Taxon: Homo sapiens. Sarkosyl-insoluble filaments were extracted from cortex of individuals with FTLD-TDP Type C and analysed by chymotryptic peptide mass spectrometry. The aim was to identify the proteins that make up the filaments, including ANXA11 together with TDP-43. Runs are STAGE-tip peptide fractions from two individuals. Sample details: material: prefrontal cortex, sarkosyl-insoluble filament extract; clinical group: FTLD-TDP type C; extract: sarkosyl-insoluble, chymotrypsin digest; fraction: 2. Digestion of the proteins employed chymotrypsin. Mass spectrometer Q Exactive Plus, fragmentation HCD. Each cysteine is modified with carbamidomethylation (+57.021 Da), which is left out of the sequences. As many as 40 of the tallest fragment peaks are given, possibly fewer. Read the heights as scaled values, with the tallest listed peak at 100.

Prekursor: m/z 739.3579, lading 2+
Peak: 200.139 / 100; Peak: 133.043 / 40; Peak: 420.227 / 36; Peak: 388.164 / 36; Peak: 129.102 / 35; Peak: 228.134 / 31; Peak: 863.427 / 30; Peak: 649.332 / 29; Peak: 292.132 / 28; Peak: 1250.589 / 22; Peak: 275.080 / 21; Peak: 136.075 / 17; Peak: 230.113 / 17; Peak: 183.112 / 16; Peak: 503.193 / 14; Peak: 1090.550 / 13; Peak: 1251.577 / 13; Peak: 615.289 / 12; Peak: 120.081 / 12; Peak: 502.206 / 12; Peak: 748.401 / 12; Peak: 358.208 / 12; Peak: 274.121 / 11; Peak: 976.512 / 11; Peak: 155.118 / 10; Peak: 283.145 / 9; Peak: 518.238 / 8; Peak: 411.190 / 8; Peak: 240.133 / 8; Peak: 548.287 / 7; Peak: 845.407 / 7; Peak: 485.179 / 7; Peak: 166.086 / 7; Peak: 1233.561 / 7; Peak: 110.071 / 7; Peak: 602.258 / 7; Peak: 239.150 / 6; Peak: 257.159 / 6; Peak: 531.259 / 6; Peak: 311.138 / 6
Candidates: {"NLCNIDVTQKCL": 0.99}
Chemical formula: C60H104N18O21S2 | Mass error: -3.5 ppm | Intensity explained: 76% | Bonds covered: 9 of 11 | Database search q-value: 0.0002 | Precursor neutral mass: 1476.701 Da | Order not fixed by the main ion series: N1-L2, C11-L12
Identified fragments:
| m/z | ion |
|---|---|
| 133.043 | immonium C(cam) |
| 200.139 | a2 |
| 228.134 | b2 |
| 230.113 | int(TQ) |
| 257.159 | int(QK) |
| 274.121 | y2-H2O |
| 275.080 | int(CN) |
| 292.132 | y2 |
| 358.208 | int(TQK) |
| 388.164 | b3 |
| 420.227 | y3 |
| 485.179 | b4-NH3 |
| 502.206 | b4 |
| 503.193 | int(CNID) |
| 518.238 | int(TQKC) |
| 531.259 | y4-NH3 |
| 548.287 | y4 |
| 615.289 | b5 |
| 649.332 | y5 |
| 748.401 | y6 |
| 863.427 | y7 |
| 976.512 | y8 |
| 1090.550 | y9 |
| 1233.561 | y10-NH3 |
| 1250.589 | y10 |